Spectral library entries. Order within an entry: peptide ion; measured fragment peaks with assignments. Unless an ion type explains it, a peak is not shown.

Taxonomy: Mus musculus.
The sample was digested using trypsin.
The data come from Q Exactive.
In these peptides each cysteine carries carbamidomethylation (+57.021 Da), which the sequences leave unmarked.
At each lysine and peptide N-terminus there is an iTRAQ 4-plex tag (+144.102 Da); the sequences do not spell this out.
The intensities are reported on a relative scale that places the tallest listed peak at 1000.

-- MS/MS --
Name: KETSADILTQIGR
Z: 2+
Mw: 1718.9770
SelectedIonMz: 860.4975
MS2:
mz 145.108 abund 372 <tag ion>
mz 158.092 abund 263 <y1-NH3>
mz 175.119 abund 658 <y1>
mz 197.129 abund 114 <int. LT-H2O>
mz 212.102 abund 139 <int. TQ-H2O>
mz 215.138 abund 103 <int. LT>
mz 230.114 abund 191 <int. TQ>
mz 232.140 abund 229 <y2>
mz 328.198 abund 107 <y3-NH3>
mz 343.196 abund 138 <int. LTQ>
mz 345.223 abund 311 <y3>
mz 460.750 abund 681 <b6^2>
mz 473.285 abund 398 <y4>
mz 517.290 abund 222 <b7^2>
mz 546.353 abund 172 <b2>
mz 574.331 abund 202 <y5>
mz 615.352 abund 185 <b9-H2O^2>
mz 687.415 abund 196 <y6>
mz 716.422 abund 104 <b4-H2O>
mz 800.498 abund 869 <y7>
mz 851.490 abund 125 <precursor-H2O^2>
mz 915.524 abund 102 <y8>
mz 920.493 abund 1000 <b6>
mz 986.570 abund 154 <y9>
mz 1033.576 abund 333 <b7>
mz 1073.597 abund 322 <y10>
mz 1146.657 abund 113 <b8>
mz 1174.639 abund 396 <y11>
mz 1229.709 abund 151 <b9-H2O>
mz 1303.677 abund 352 <y12>
Confidence: 0.99

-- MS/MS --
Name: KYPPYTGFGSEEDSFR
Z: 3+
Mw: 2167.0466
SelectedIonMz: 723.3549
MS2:
mz 120.081 abund 837 <imm. F>
mz 136.076 abund 1000 <imm. Y>
mz 145.108 abund 366 <tag ion>
mz 175.119 abund 594 <y1>
mz 290.688 abund 433 <b2^2>
mz 339.215 abund 666 <b3^2>
mz 409.219 abund 782 <y3>
mz 417.307 abund 184 <b1>
mz 469.274 abund 150 <b5^2>
mz 524.247 abund 243 <y4>
mz 552.375 abund 210 <a2>
mz 580.370 abund 371 <b2>
mz 653.289 abund 290 <y5>
mz 782.331 abund 170 <y6>
mz 869.364 abund 232 <y7>
mz 926.385 abund 746 <y8>
mz 1073.452 abund 171 <y9>
mz 1130.475 abund 394 <y10>
mz 1231.524 abund 256 <y11>
Confidence: 0.99

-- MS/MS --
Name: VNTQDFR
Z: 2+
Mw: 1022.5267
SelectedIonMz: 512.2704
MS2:
mz 112.087 abund 21 <imm. R-NH3>
mz 120.081 abund 79 <imm. F>
mz 145.108 abund 254 <tag ion>
mz 158.092 abund 68 <y1-NH3>
mz 175.119 abund 235 <y1>
mz 216.182 abund 73 <a1>
mz 244.177 abund 89 <b1>
mz 305.161 abund 91 <y2-NH3>
mz 322.187 abund 1000 <y2>
mz 345.140 abund 22 <int. TQD>
mz 358.221 abund 50 <b2>
mz 431.278 abund 38 <a3>
mz 441.257 abund 59 <b3-H2O>
mz 459.183 abund 22 <int. NTQD>
mz 565.274 abund 24 <y4>
mz 569.316 abund 19 <b4-H2O>
mz 587.328 abund 44 <b4>
mz 666.321 abund 51 <y5>
mz 684.345 abund 22 <b5-H2O>
mz 685.327 abund 42 <b5-NH3>
mz 702.354 abund 223 <b5>
mz 763.337 abund 51 <y6-NH3>
mz 780.364 abund 249 <y6>
Confidence: 0.99

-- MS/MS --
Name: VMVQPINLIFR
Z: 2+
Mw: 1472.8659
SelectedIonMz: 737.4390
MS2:
mz 101.071 abund 92 <imm. Q>
mz 120.081 abund 465 <imm. F>
mz 145.108 abund 460 <tag ion>
mz 158.092 abund 52 <y1-NH3>
mz 175.119 abund 300 <y1>
mz 183.149 abund 87 <int. PI-CO>
mz 200.139 abund 58 <int. VQ-CO>
mz 211.144 abund 62 <int. PI>
mz 216.182 abund 193 <a1>
mz 228.134 abund 145 <int. VQ>
mz 244.177 abund 393 <b1>
mz 305.160 abund 86 <y2-NH3>
mz 322.188 abund 78 <y2>
mz 325.187 abund 313 <int. VQP>
mz 341.218 abund 91 <int. INL>
mz 375.218 abund 507 <b2>
mz 435.271 abund 54 <y3>
mz 438.271 abund 346 <int. VQPI>
mz 446.291 abund 160 <a3>
mz 474.287 abund 398 <b3>
mz 548.359 abund 59 <y4>
mz 551.356 abund 72 <int. PINLI>
mz 602.346 abund 254 <b4>
mz 645.373 abund 59 <y5-NH3>
mz 662.399 abund 103 <y5>
mz 775.484 abund 59 <y6>
mz 855.509 abund 82 <y7-NH3>
mz 872.535 abund 1000 <y7>
mz 983.569 abund 171 <y8-NH3>
mz 1000.594 abund 433 <y8>
mz 1099.662 abund 384 <y9>
mz 1230.703 abund 556 <y10>
Confidence: 0.99